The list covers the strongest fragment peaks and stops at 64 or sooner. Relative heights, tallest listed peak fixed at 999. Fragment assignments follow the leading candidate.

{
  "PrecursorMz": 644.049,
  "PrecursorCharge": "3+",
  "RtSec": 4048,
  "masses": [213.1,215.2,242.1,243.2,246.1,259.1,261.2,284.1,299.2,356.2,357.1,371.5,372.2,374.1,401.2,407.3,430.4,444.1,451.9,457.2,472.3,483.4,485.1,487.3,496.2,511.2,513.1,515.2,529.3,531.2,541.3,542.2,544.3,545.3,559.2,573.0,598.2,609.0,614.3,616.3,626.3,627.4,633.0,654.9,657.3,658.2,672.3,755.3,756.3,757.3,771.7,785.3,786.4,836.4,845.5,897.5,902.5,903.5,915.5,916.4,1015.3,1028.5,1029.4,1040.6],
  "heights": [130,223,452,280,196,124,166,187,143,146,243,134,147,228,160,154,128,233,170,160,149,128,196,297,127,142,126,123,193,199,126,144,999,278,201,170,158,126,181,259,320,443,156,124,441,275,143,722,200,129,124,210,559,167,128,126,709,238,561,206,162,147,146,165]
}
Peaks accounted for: 242.1 is b2; 246.1 is y2; 356.2 is y3-H2O; 357.1 is b3; 374.1 is y3; 451.9 is b8^2; 487.3 is y4; 511.2 is b5-H2O; 515.2 is y9^2; 529.3 is b5; 544.3 is y5; 545.3 is y5+i; 573.0 is b10^2; 614.3 is a6; 657.3 is y6; 755.3 is b7; 756.3 is b7+i; 786.4 is y7; 902.5 is b8; 903.5 is b8+i; 915.5 is y8; 916.4 is y8+i; 1028.5 is y9
Top hit: KLDTALLFLEELGLQVK
Estimated confidence: 99%
Modified residues: none
Elemental formula: C90H152N20O26
Calculated monoisotopic mass: 1929.1187 Da
Share of listed intensity explained: 52%
Backbone bonds with an ion: 12 of 16
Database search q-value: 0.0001
Protein match: Probable murein peptide carboxypeptidase (ykfA, O34851)
Residues: 33-49
Observed mass: 1929.125 Da

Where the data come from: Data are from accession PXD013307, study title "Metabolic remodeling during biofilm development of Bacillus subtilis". The origin of the sample is Bacillus subtilis subsp. subtilis NCIB 3610 = ATCC 6051 = DSM 10. Conditions of this sample: strain: NCIB 3610; material: pellicle biofilm cells; time: 32 h. Digestion: trypsin. Method used for fragmentation: HCD. Fragment m/z values are accurate only to about 0.5.